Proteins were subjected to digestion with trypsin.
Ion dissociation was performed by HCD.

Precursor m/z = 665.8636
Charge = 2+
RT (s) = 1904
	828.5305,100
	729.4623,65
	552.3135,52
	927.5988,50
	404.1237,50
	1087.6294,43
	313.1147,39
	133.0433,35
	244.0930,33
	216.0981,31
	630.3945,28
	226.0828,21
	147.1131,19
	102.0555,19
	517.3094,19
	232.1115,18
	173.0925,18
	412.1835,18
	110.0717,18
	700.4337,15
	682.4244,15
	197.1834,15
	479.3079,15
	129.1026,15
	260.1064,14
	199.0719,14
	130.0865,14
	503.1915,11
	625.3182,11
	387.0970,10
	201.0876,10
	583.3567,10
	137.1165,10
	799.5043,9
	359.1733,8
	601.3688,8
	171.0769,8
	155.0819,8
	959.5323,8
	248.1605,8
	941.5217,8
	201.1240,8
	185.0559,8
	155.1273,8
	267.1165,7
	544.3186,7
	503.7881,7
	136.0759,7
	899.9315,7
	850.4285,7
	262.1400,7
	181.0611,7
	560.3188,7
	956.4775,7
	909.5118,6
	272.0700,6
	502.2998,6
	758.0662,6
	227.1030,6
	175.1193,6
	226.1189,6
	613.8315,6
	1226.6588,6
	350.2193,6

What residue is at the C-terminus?
It is lysine (K).

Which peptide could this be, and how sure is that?
NEC[Carbamidomethyl]VVVIRVDK
Est. probability: 0.99

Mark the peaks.
102.0555  Imm-E
129.1026  y1-H2O
130.0865  y1-NH3
133.0433  Imm-C(cam)
147.1131  y1
216.0981  a2
226.0828  b2-H2O
232.1115  int C[Carbamidomethyl]V-CO
244.0930  b2
260.1064  int C[Carbamidomethyl]V
262.1400  y2
359.1733  int C[Carbamidomethyl]VV
387.0970  b3-NH3
404.1237  b3
503.1915  b4
517.3094  y4
544.3186  y9²⁺
630.3945  y5
729.4623  y6
828.5305  y7
927.5988  y8
1087.6294  y9